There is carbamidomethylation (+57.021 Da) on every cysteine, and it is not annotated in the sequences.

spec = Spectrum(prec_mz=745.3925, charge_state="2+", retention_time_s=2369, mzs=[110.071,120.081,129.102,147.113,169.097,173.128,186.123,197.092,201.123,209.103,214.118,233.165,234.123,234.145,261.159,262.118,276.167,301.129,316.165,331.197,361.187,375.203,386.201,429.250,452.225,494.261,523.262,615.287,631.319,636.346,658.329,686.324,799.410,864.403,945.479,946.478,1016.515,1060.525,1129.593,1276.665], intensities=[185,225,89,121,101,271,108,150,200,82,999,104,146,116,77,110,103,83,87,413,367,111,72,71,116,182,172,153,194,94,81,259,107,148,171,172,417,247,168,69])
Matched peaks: [(147.113, "y1"), (234.145, "y2"), (331.197, "y3"), (494.261, "y4"), (631.319, "y5"), (945.479, "y8"), (1016.515, "y9"), (1129.593, "y10"), (1276.665, "y11"), (214.118, "b2"), (361.187, "b3"), (129.102, "y1-18"), (197.092, "b2-17"), (186.123, "a2"), (233.165, "int FL-28"), (234.123, "int NF-28"), (261.159, "int FL"), (262.118, "int NF"), (301.129, "int HY"), (375.203, "int NFL"), (386.201, "int LASN"), (452.225, "int SNIH"), (110.071, "H immonium"), (120.081, "F immonium"), (946.478, "y8 iso1")]
Hits:
1. VNFLASNIHYPSK	99%
Chemical formula: C69H104N18O19
Calculated mass: 1488.7725 Da
Precursor error: -1.4 ppm
Explained intensity: 70%
From protein: Pantetheinase (VNN1, O95497)
Observed mass: 1488.770 Da

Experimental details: The sample was obtained from Homo sapiens. Conditions of this sample: clinical group: histologically normal; time: adult; material: liver; extract: SDS-PAGE gel protein fractionation; method: gel fractionation, LTQ Orbitrap Velos; fraction: 24. Digestion enzyme: trypsin. For these spectra the fragmentation method was HCD.